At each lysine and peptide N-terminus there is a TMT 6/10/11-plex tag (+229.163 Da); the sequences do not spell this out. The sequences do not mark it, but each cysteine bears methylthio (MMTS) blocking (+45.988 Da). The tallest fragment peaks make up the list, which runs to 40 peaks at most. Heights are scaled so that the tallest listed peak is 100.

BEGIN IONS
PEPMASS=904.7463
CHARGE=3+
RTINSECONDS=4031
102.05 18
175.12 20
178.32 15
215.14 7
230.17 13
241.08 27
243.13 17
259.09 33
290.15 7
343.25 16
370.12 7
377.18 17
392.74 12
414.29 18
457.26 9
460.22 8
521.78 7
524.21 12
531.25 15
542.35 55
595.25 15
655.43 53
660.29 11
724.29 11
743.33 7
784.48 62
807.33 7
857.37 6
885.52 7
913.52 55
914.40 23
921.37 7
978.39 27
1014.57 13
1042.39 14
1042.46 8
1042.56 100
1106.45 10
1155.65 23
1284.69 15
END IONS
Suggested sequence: IAQLEEELEEEQGNM[Oxidation]EAM[Oxidation]SDR (99%)
Formula: C106[13C]4H179N28[15N]O46S2; Calculated mass: 2711.2105 Da; Precursor error: +2.4 ppm; Cleavages seen: 16 of 20; Protein's organism: Mus musculus; Neutral mass: 2711.217 Da
Marked peaks:
* 175.12 = y1 +R
* 290.15 = y2 +D
* 377.18 = y3 +S
* 524.21 = y4 +M[Oxidation]
* 595.25 = y5 +A
* 724.29 = y6 +E
* 1042.39 = y9 +GNM[Oxidation]
* 343.25 = b1 +I
* 414.29 = b2 +A
* 542.35 = b3 +Q
* 655.43 = b4 +L
* 784.48 = b5 +E
* 913.52 = b6 +E
* 1042.56 = b7 +E
* 1155.65 = b8 +L
* 1284.69 = b9 +E
* 460.22 = y4-64
* 531.25 = y5-64
* 660.29 = y6-64
* 807.33 = y7-64
* 921.37 = y8-64
* 978.39 = y9-64
* 1106.45 = y10-64
* 885.52 = a6
* 1014.57 = a7
* 215.14 = internal LE-28
* 241.08 = internal EE-18
* 243.13 = internal LE
* 259.09 = internal EE
* 102.05 = Imm-E
* 230.17 = whole tag

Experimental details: The sample analysed here came from Mus musculus. Recorded for this sample: strain: C57BL/6J; material: quadriceps muscle; extract: TiO2 phosphopeptide enrichment (acetyl-lysine flow-through); sex: male; mixed groups: young, aged, aged + Corylin, pooled reference. For digestion, trypsin was used. Mass spectrometer: Orbitrap Fusion Lumos.